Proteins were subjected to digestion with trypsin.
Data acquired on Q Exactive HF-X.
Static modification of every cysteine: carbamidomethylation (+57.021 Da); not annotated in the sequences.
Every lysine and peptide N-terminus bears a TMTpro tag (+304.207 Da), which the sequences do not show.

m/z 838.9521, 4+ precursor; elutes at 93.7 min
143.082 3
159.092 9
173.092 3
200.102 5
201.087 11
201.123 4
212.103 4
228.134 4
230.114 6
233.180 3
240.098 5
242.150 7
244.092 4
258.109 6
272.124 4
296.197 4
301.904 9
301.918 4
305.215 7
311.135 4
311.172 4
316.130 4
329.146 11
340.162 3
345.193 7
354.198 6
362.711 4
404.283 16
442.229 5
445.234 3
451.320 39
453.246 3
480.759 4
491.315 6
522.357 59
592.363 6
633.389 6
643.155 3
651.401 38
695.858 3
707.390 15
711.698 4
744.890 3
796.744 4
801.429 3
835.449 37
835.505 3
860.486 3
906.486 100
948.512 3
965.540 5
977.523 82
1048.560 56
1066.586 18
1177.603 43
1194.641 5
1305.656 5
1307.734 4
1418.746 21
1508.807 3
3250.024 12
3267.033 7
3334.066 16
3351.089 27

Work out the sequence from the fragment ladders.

With a charge of 4+, the precursor at m/z 838.9521 amounts to 3351.779 Da as a neutral molecule.

The y ladder begins at 19.018 (water plus a proton) and is read from the C-terminus:
y1 451.320: +432.302 = K(+304.21)
y2 522.357: +71.037 = A
y3 651.401: +129.044 = E
y5 965.540: +314.139 = tentatively Q + W, order unknown
y6 1066.586: +101.046 = T
y7 1194.641: +128.055 = Q
y8 1307.734: +113.093 = L/I
What remains between the final y ion and the whole peptide (MH+)? 2045.05 = residues left unassigned

Series: b; read from: N-terminus; start: a proton (1.007):
b1 404.283: +403.276 = V with the terminal +304.21
b2 491.315: +87.032 = S
b3 592.363: +101.048 = T
b4 707.390: +115.027 = D
b5 835.449: +128.059 = Q
b6 906.486: +71.037 = A
b7 977.523: +71.037 = A
b8 1048.560: +71.037 = A
b9 1177.603: +129.043 = E
b10 1305.656: +128.053 = Q
b11 1418.746: +113.090 = L/I

Joining the ladders at b 1418.746 and y 1307.734: 627.31 = residues left unassigned

Partial sequence: VSTDQAAAEQL[627.31]LQT[314.139]EAK. L = Leu or Ile.

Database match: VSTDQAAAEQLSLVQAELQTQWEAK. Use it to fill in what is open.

The gap of 627.31 is SLVQAE, calculated 627.323.
The gap of 314.139 is QW, calculated 314.138.
Whole peptide: calculated 3351.781 Da, measured 3351.779.

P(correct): 0.99
Annotated peaks: b6 at 906.49; b7 at 977.52; y2 at 522.36; b8 at 1048.56; b9 at 1177.60; y1 at 451.32; y3 at 651.40; b5 at 835.45; b11 at 1418.75; y6 at 1066.59; b1 at 404.28; b4 at 707.39; int AEQ at 329.15; int AE at 201.09; imm(W) at 159.09; int QL at 242.15; tag ion at 305.22; int EQ at 258.11; b2 at 491.32; b3 at 592.36; y3-18 at 633.39; int QT at 230.11; y5 at 965.54; y7 at 1194.64; b10 at 1305.66; int EQ-18 at 240.10; int QA at 200.10; int AEQL at 442.23; int AAE at 272.12; int WE at 316.13; int QT-18 at 212.10; y8 at 1307.73; int AEQ-18 at 311.14; int LS at 201.12; int DQ at 244.09; int VQ at 228.13; int AE-28 at 173.09; y5-17 at 948.51; int AA at 143.08